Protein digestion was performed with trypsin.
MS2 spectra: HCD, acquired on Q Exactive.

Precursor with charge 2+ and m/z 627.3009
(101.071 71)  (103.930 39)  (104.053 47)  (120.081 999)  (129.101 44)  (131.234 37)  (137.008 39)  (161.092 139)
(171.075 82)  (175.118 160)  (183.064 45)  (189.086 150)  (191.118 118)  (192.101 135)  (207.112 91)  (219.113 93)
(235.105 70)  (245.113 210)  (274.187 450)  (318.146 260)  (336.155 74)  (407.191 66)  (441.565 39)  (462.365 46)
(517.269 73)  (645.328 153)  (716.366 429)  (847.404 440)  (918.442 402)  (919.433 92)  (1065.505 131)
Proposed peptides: {"TSFAMAQQDVR": "99%"}
Elemental formula: C52H84N16O18S
Intensity explained: 86%
Bond coverage: 8 of 10
Precursor neutral mass: 1252.587 Da
Order not shown by the fragments: T1-S2, Q8-D9
Peak assignments: imm. Q 101.071; imm. M 104.053; imm. F 120.081; a2 161.092; b2-H2O 171.075; y1 175.118; b2 189.086; FA-CO internal 191.118; SF-CO internal 207.112; FA internal 219.113; SF internal 235.105; y2 274.187; b3-H2O 318.146; b3 336.155; b4 407.191; y4 517.269; y5 645.328; y6 716.366; y7 847.404; y8 918.442; y9 1065.505